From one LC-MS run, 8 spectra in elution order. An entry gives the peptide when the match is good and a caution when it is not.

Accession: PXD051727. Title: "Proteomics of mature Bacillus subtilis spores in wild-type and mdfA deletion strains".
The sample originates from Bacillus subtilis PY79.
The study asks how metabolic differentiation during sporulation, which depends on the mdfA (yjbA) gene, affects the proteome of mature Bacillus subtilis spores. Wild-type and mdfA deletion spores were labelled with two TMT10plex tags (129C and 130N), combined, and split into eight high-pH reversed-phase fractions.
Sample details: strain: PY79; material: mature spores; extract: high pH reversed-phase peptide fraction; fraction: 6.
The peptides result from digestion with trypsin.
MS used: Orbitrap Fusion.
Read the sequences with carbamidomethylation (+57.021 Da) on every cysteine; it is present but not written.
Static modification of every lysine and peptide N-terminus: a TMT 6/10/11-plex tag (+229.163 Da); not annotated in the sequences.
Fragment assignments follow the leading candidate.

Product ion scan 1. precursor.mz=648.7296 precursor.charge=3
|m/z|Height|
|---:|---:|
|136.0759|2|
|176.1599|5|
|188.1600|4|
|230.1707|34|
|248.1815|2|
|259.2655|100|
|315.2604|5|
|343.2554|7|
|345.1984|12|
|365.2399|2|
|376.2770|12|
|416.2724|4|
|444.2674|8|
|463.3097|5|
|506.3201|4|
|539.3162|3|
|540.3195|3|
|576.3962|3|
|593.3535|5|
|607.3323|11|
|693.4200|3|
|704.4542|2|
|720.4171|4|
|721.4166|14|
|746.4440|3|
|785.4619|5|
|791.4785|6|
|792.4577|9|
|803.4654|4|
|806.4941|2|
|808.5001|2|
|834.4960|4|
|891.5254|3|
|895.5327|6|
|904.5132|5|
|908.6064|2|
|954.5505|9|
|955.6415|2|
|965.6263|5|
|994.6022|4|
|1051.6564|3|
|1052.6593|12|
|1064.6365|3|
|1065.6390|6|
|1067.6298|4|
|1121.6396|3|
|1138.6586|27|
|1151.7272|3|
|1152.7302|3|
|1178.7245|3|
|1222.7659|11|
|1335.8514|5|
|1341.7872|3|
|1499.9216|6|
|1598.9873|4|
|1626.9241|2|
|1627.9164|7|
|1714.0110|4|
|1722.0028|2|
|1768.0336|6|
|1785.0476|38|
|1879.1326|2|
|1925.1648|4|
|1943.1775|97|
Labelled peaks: 230.1707: intact tag | 721.4166: b4 13C | 345.1984: b1 | 1052.6593: y6 13C | 376.2770: y1 | 607.3323: b3 | 444.2674: b2 | 416.2724: a2 | 720.4171: b4 | 1051.6564: y6 | 136.0759: imm. Y
Rank 1: DVYIAVSGSSKK at M+3 - more likely than not

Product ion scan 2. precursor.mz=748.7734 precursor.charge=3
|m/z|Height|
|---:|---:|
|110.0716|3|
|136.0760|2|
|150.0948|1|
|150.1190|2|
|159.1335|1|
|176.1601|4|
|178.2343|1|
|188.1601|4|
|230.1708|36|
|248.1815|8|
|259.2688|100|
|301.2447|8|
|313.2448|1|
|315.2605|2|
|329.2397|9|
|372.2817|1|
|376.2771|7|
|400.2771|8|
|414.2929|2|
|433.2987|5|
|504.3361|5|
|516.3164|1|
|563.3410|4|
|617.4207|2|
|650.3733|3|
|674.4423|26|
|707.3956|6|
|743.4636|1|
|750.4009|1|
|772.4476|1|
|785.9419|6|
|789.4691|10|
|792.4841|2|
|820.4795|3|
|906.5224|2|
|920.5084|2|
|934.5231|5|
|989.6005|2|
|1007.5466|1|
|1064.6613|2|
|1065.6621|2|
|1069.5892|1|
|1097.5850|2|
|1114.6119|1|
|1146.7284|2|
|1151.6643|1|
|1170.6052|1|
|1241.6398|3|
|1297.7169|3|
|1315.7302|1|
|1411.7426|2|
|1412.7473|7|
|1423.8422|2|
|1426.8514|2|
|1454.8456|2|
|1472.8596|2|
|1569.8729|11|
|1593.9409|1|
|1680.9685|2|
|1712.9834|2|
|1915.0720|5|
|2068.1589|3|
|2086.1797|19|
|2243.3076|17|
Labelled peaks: 230.1708: intact tag | 674.4423: y5 | 2243.3076: parent | 1569.8729: b10 | 789.4691: y6 | 329.2397: b1 | 301.2447: a1 | 400.2771: b2 | 376.2771: y1 | 707.3956: b5 | 1915.0720: y14 | 504.3361: y3 | 433.2987: y2 | 934.5231: b7 | 563.3410: b3 | 820.4795: b6 | 650.3733: b4 | 906.5224: a7 | 136.0760: imm. Y | 1454.8456: b9 | 1097.5850: b8 | 792.4841: a6 | 1146.7284: y7 | 1680.9685: y12 | 1423.8422: y9 | 617.4207: y4 | 1426.8514: a9 | 772.4476: y6-NH3 | 372.2817: a2 | 750.4009: int. NYKD | 1069.5892: a8 | 1593.9409: y11
Rank 1: VAYSGINYKDGLAGK at M+1 - almost certain

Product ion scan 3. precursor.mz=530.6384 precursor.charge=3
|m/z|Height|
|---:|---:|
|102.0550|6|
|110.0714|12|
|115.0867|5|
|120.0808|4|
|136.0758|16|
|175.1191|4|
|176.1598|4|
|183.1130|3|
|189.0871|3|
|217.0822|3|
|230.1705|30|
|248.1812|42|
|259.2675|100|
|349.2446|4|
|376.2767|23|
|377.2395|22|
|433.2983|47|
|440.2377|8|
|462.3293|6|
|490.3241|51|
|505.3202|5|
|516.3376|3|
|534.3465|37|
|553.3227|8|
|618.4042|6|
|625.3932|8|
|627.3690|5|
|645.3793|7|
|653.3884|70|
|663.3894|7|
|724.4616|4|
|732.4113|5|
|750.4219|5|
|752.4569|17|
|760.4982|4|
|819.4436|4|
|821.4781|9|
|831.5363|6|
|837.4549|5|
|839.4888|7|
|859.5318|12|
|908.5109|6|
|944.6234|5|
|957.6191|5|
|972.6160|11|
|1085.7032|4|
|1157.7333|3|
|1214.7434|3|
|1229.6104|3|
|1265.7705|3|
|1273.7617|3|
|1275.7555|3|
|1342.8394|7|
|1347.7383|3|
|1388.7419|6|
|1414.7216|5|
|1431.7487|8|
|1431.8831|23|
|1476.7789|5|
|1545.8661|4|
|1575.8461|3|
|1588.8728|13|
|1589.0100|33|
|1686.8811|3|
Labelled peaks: 653.3884: b3 | 490.3241: b2 | 433.2983: y2 | 534.3465: y3 | 230.1705: intact tag | 376.2767: y1 | 377.2395: b1 | 752.4569: b4 | 136.0758: imm. Y | 821.4781: b5-H2O | 625.3932: a3 | 839.4888: b5 | 663.3894: y4 | 645.3793: y4-H2O | 462.3293: a2 | 908.5109: b6-H2O | 102.0550: imm. E | 750.4219: y5 | 732.4113: y5-H2O | 837.4549: y6 | 819.4436: y6-H2O | 349.2446: a1 | 724.4616: a4 | 120.0808: imm. F | 516.3376: y3-H2O | 217.0822: int. SE | 189.0871: int. SE-CO
Rank 1: FIYVSSETGK at M+1 - almost certain

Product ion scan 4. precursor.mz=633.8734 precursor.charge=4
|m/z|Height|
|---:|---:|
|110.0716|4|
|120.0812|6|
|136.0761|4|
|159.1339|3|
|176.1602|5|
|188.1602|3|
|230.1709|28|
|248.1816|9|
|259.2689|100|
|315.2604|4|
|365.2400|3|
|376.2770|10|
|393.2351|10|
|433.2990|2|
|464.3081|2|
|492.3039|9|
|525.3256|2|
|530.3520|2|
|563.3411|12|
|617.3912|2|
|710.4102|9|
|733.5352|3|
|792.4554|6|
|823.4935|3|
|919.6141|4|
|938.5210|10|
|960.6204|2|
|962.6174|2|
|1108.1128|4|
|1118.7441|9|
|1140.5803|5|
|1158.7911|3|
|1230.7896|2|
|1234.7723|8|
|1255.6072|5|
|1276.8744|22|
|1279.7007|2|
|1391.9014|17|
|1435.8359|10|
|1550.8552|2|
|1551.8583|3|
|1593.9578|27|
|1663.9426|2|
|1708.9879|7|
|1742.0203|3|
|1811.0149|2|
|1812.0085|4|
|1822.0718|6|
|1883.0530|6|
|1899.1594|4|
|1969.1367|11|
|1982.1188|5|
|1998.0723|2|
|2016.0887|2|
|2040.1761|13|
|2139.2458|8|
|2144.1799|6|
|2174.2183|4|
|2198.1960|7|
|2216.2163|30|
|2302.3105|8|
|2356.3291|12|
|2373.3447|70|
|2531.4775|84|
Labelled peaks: 2531.4775: parent | 230.1709: intact tag | 1593.9578: y7 | 1276.8744: y4 | 1391.9014: y5 | 2040.1761: y11 | 563.3411: b3 | 1969.1367: y10 | 376.2770: y1 | 938.5210: b6 | 393.2351: b1 | 710.4102: b4 | 492.3039: b2 | 2139.2458: y12 | 1708.9879: y8 | 120.0812: imm. F | 1822.0718: y9 | 1255.6072: b9 | 1140.5803: b8 | 919.6141: y3 | 136.0761: imm. Y | 365.2400: a1 | 823.4935: b5 | 733.5352: y2 | 464.3081: a2
Rank 1: YVAFLDSDDKWKK at M+1 - almost certain

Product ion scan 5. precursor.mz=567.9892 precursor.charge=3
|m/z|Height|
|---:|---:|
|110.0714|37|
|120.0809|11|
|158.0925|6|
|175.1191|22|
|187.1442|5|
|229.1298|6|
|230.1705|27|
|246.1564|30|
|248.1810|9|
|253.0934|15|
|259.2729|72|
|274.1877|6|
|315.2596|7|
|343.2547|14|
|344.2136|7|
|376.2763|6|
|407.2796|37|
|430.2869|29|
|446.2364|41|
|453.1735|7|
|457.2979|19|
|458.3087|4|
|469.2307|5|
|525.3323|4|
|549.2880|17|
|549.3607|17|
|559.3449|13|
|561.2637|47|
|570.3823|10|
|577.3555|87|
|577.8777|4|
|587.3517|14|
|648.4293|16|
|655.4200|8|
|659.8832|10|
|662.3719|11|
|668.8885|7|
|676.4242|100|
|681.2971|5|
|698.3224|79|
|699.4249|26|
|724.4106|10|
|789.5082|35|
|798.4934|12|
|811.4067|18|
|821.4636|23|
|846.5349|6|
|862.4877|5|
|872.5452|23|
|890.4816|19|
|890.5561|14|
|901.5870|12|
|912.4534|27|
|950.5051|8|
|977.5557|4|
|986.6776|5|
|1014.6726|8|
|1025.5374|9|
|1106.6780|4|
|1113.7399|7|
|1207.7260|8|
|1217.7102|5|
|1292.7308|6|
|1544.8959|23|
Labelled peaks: 676.4242: b4 | 577.3555: b3 | 698.3224: y6 | 561.2637: y5 | 446.2364: y4 | 110.0714: imm. H | 789.5082: b5 | 246.1564: y2 | 430.2869: b2 | 912.4534: y8 | 230.1705: intact tag | 872.5452: b6-H2O | 175.1191: y1 | 811.4067: y7 | 549.3607: a3 | 648.4293: a4 | 253.0934: int. HD | 343.2547: b1 | 890.5561: b6 | 559.3449: b3-H2O | 120.0809: imm. F | 1025.5374: y9 | 453.1735: int. HDAE | 315.2596: a1 | 158.0925: y1-NH3 | 229.1298: y2-NH3 | 681.2971: y6-NH3
Rank 1: ISFVITIHDAEAR at M+1 - almost certain

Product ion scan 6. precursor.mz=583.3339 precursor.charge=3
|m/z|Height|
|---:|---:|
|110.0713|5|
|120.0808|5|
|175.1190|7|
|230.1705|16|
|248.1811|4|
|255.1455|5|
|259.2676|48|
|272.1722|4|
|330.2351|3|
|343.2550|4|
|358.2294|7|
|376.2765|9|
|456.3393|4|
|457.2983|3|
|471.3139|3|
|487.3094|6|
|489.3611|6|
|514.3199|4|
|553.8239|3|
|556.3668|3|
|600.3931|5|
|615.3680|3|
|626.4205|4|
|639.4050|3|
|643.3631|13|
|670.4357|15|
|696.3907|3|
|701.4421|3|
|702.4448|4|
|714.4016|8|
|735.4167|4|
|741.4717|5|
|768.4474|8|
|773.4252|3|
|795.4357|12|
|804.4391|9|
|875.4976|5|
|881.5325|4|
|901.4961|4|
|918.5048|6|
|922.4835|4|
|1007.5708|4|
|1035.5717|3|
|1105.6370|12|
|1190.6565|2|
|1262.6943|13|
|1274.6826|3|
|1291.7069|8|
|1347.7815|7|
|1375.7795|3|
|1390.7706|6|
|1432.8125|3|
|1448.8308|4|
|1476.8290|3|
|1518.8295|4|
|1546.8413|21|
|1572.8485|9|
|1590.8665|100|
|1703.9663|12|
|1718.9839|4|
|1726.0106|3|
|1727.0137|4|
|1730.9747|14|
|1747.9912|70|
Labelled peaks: nothing assigned
Rank 1: unknown

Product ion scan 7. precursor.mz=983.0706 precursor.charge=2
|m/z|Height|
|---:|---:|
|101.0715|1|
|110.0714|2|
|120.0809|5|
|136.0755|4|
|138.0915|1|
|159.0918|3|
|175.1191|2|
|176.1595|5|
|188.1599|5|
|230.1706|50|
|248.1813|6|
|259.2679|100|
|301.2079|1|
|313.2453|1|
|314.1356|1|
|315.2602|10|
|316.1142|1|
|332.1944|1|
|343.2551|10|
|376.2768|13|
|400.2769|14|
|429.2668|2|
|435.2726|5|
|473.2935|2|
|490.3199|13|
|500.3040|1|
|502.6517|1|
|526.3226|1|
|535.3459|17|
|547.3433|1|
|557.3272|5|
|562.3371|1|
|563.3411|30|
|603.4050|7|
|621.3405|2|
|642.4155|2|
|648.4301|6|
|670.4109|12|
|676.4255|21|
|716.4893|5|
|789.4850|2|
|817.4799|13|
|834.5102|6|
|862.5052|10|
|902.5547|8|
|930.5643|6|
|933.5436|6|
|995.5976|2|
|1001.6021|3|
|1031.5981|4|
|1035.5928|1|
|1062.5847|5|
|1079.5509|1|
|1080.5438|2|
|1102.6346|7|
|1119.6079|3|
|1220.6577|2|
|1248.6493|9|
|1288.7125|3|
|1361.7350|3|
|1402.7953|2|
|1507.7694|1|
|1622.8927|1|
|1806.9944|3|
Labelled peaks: 230.1706: intact tag | 563.3411: b3 | 676.4255: b4 | 535.3459: a3 | 400.2769: b2 | 490.3199: y2 | 376.2768: y1 | 862.5052: b5 | 315.2602: a1 | 343.2551: b1 | 1248.6493: b9 | 902.5547: y6 | 603.4050: y3 | 1102.6346: y8 | 834.5102: a5 | 648.4301: a4 | 933.5436: b6 | 716.4893: y4 | 1062.5847: b7 | 136.0755: imm. Y | 1031.5981: y7 | 1288.7125: y9 | 159.0918: imm. W | 1119.6079: b8 | 1361.7350: b10 | 1220.6577: a9 | 473.2935: y2-NH3 | 316.1142: int. EGE
Rank 1: LGYLWAEGELINK at M+1 - almost certain

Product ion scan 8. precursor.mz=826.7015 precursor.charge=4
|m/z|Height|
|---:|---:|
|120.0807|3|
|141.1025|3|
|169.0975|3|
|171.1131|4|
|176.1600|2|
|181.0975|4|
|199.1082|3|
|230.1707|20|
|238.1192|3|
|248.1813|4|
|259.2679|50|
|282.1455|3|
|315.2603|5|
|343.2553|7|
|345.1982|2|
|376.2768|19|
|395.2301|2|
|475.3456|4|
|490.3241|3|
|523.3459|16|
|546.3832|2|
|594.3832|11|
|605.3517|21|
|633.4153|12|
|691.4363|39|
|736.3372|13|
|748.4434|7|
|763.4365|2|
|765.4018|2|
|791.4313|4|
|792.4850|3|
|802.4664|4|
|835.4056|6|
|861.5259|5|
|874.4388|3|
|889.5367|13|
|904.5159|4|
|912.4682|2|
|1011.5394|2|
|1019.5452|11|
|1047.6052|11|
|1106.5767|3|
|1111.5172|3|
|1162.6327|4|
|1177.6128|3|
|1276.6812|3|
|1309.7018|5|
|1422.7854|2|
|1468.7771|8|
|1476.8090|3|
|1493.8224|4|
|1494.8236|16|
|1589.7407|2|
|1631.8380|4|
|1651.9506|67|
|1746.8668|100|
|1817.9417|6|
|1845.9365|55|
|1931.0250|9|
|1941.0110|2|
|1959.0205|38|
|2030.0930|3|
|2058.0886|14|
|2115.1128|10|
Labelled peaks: 1746.8668: b10 | 1845.9365: b11 | 691.4363: y4 | 1959.0205: b12 | 230.1707: intact tag | 376.2768: y1 | 523.3459: y2 | 2058.0886: b13 | 889.5367: y6 | 736.3372: b4 | 594.3832: y3 | 2115.1128: b14 | 1931.0250: a12 | 1468.7771: b8 | 1817.9417: a11 | 835.4056: b5 | 1631.8380: b9 | 181.0975: int. PT-H2O | 171.1131: int. PT-CO | 2030.0930: a13 | 120.0807: imm. F | 1106.5767: b15^2 | 1111.5172: b7 | 141.1025: int. PA-CO | 792.4850: y5 | 169.0975: int. PA | 199.1082: int. PT | 345.1982: b1 | 765.4018: int. EKYD | 1941.0110: b12-H2O
Rank 1: DFEDVFEKYDVIVGPTTPTPAFK at M+1 - almost certain